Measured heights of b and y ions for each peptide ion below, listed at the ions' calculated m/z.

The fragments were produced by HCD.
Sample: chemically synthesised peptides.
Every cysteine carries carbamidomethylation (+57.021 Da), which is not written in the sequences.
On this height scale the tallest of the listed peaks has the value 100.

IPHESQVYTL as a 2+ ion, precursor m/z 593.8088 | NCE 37
(132.10, 44) [y1]
(211.14, 6) [b2]
(233.15, 100) [y2]
(346.67, 5) [b6²⁺]
(348.20, 21) [b3]
(396.21, 3) [b7²⁺]
(396.21, 3) [y3]
(477.25, 20) [b4]
(528.26, 3) [b9²⁺]
(564.28, 15) [b5]
(692.34, 79) [b6]
(791.40, 74) [b7]
(954.47, 12) [b8]
(1055.52, 2) [b9]

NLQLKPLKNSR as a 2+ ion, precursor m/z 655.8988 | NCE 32
(175.12, 4) [y1]
(228.13, 15) [b2]
(262.15, 2) [y2]
(356.19, 41) [b3]
(357.72, 2) [y6²⁺]
(376.19, 3) [y3]
(421.76, 4) [y7²⁺]
(469.28, 10) [b4]
(478.31, 2) [y8²⁺]
(504.29, 3) [y4]
(542.34, 13) [y9²⁺]
(597.37, 1) [b5]
(598.88, 9) [y10²⁺]
(617.37, 2) [y5]
(694.42, 1) [b6]
(714.43, 100) [y6]
(842.52, 31) [y7]
(935.60, 1) [b8]
(955.60, 25) [y8]
(1083.66, 14) [y9]
(1136.68, 1) [b10]

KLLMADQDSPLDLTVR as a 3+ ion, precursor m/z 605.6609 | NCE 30
(175.12, 30) [y1]
(242.19, 13) [b2]
(274.19, 8) [y2]
(355.27, 18) [b3]
(375.24, 18) [y3]
(407.25, 91) [y7²⁺]
(450.76, 10) [y8²⁺]
(458.23, 6) [b8²⁺]
(486.31, 17) [b4]
(488.32, 34) [y4]
(501.75, 7) [b9²⁺]
(550.28, 6) [b10²⁺]
(557.35, 16) [b5]
(603.35, 90) [y5]
(672.37, 18) [b6]
(716.43, 36) [y6]
(800.43, 10) [b7]
(813.48, 100) [y7]
(900.51, 13) [y8]
(915.46, 29) [b8]
(1002.49, 27) [b9]
(1015.54, 10) [y9]

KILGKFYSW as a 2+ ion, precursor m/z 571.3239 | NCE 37
(205.10, 100) [y1]
(242.19, 21) [b2]
(292.13, 100) [y2]
(355.27, 13) [b3]
(412.29, 16) [b4]
(455.19, 8) [y3]
(540.39, 13) [b5]
(602.26, 5) [y4]
(687.46, 7) [b6]
(730.36, 13) [y5]
(787.38, 26) [y6]
(850.52, 6) [b7]
(900.46, 40) [y7]
(937.55, 5) [b8]
(1013.55, 13) [y8]

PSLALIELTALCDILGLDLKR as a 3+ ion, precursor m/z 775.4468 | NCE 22
(175.12, 32) [y1]
(185.09, 29) [b2]
(298.18, 28) [b3]
(369.21, 35) [b4]
(482.30, 55) [b5]
(595.38, 30) [b6]
(701.43, 19) [y6]
(744.42, 46) [y13²⁺]
(865.48, 84) [y15²⁺]
(922.02, 100) [y16²⁺]
(978.56, 48) [y17²⁺]
(1014.08, 67) [y18²⁺]
(1070.62, 53) [y19²⁺]

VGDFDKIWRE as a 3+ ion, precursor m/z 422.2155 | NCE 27
(148.06, 1) [y1]
(157.10, 3) [b2]
(272.12, 1) [b3]
(302.17, 1) [y4²⁺]
(304.16, 4) [y2]
(366.21, 5) [y5²⁺]
(423.73, 6) [y6²⁺]
(490.24, 22) [y3]
(497.26, 22) [y7²⁺]
(534.22, 1) [b5]
(554.77, 15) [y8²⁺]
(583.29, 100) [y9²⁺]
(603.32, 21) [y4]
(731.42, 9) [y5]
(846.45, 8) [y6]
(993.52, 2) [y7]